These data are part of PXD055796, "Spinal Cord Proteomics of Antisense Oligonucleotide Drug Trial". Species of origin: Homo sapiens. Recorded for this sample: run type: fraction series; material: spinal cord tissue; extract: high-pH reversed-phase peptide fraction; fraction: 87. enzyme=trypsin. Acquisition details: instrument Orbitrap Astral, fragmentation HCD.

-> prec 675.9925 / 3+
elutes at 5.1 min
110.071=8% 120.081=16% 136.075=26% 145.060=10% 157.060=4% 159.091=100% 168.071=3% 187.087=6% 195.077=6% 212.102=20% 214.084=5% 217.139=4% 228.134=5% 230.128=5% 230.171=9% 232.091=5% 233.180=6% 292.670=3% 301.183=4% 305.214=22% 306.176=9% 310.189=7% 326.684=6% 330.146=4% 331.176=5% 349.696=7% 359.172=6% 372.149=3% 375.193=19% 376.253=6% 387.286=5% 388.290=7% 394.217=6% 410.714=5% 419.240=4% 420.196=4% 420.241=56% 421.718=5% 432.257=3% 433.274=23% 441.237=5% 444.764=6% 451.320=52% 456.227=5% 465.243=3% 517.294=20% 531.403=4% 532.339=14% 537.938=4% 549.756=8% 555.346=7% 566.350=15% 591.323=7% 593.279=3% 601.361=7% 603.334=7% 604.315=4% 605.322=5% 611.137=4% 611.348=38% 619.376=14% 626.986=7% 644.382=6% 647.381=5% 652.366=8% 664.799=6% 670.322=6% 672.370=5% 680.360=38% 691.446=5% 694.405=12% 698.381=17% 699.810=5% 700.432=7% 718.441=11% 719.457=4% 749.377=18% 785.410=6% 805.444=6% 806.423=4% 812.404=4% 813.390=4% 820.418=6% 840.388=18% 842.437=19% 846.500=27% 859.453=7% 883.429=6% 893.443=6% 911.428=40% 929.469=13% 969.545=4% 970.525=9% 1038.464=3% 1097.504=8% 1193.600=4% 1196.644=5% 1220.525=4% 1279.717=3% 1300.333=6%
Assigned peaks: 159.091 -> imm. W | 420.241 -> b(1) | 451.320 -> y(1) | 911.428 -> b(5) | 680.360 -> b(3) | 611.348 -> y(2) | 136.075 -> imm. Y | 305.214 -> intact tag | 517.294 -> b(2) | 842.437 -> y(5) | 840.388 -> b(4) | 698.381 -> y(3) | 929.469 -> y(6) | 145.060 -> SG internal | 306.176 -> y(2)^2 | 652.366 -> a(3) | 1097.504 -> b(6) | 549.756 -> y(7)-17^2 | 349.696 -> y(3)^2 | 664.799 -> y(9)-18^2 | 670.322 -> prec-17^3 | 785.410 -> y(4) | 883.429 -> a(5) | 421.718 -> y(5)^2 | 456.227 -> y(6)-18^2 | 214.084 -> SGS-18 internal | 232.091 -> SGS internal | 465.243 -> y(6)^2
Assignment: (tmtpro)-DPYC(cam)AWSGSSC(cam)K(tmtpro)
How sure: high
Runners-up: none close
Calculated monoisotopic mass: 2024.9581 Da | Precursor mass error: -1.2 ppm | Share of listed intensity explained: 53% | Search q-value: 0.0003 | Organism: Homo sapiens | Residues the ladder does not order: none